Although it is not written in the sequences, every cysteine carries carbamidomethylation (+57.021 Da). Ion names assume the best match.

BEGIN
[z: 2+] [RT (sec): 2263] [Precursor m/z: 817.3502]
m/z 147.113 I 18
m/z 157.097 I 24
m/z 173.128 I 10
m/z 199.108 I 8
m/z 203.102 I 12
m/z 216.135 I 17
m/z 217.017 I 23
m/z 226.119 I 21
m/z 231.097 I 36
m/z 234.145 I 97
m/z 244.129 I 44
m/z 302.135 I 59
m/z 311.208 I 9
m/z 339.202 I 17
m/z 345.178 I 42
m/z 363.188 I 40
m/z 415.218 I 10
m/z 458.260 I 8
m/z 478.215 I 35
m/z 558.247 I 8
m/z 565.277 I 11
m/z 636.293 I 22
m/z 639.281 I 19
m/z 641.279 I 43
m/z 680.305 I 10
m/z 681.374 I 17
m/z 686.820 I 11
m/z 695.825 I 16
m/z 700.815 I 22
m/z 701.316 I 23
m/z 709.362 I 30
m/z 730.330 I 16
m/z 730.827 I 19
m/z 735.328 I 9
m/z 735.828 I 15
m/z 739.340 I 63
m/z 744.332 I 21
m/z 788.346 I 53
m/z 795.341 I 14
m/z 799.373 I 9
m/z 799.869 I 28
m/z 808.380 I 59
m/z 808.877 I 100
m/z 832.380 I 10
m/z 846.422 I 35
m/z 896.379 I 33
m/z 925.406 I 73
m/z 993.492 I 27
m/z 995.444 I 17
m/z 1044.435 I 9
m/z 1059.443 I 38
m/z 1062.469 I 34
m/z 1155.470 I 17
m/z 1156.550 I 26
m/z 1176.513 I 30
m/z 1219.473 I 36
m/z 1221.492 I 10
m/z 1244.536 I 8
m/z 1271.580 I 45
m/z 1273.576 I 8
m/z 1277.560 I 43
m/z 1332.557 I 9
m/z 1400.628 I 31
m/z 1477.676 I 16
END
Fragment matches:
565.277 y5
680.305 y6 +D
896.379 y8 +TD
1059.443 y9 +Y
1219.473 y10 +C
1332.557 y11 +L
231.097 b2 +TE
302.135 b3 +A
415.218 b4 +L
832.380 y8-CH4SO
995.444 y9-CH4SO
1155.470 y10-CH4SO
203.102 a2
Putative IDs:
1. TEALCYTDDTAM(ox)AR (prob. 90%)
Modified residues: oxidation on M12; Theoretical neutral mass: 1632.6760 Da; Error: +6.0 ppm; Share of listed intensity explained: 17%; Protein match: ADP-ribosylhydrolase ARH3 (ADPRS, Q3SYV9); Position in protein: 71-84; Species: Bos taurus; Neutral mass: 1632.686 Da; Order not shown by the fragments: T1-E2, T7-D8, T10-R14

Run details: Sample from Bos taurus. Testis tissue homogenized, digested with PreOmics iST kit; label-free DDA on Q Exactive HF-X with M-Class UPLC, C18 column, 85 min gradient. Conditions of this sample: material: testes parenchyma. Proteins were proteolysed with trypsin. Ions fragmented via HCD.